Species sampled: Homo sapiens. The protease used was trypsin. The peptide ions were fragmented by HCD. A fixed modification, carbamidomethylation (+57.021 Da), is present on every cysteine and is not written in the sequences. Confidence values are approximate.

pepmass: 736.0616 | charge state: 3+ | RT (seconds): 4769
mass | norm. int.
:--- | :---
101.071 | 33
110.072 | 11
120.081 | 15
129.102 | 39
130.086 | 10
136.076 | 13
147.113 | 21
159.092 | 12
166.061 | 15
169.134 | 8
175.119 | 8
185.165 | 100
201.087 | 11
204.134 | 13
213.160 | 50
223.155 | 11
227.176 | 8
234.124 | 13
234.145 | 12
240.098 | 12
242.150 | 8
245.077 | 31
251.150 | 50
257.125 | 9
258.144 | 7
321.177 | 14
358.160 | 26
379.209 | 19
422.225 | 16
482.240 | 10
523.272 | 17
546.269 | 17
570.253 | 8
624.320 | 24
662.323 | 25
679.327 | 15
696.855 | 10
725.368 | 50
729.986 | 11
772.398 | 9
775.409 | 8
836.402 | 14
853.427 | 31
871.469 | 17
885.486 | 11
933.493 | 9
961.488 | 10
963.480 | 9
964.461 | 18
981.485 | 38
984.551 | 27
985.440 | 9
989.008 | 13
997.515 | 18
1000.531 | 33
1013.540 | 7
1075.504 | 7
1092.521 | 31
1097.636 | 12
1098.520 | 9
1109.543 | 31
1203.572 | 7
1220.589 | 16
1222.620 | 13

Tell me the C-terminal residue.
Lysine, symbol K.

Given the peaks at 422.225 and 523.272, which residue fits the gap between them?
The gap amounts to 101.047; the matching residue is threonine (T) at residue mass 101.048.

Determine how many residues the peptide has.
Number of residues: 19.

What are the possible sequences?
VLETKWNLLQQQTTTTSSK
Estimated probability: 0.99

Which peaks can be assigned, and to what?
185.165: a2, 213.160: b2, 725.368: y7, 129.102: y1-H2O, 981.485: y9, 101.071: immonium Q, 1109.543: y10, 853.427: y8, 1092.521: y10-NH3, 984.551: b8, 624.320: y6, 147.113: y1, 997.515: y17++, 964.461: y9-NH3, 871.469: b7, 523.272: y5, 546.269: y10-H2O++, 422.225: y4, 836.402: y8-NH3, 321.177: y3, 1222.620: y11, 989.008: y17-NH3++, 159.092: immonium W, 1097.636: b9, 234.145: y2, 130.086: y1-NH3, 482.240: y9-H2O++, 257.125: QQ internal, 963.480: y9-H2O, 242.150: LQ internal, 227.176: LL internal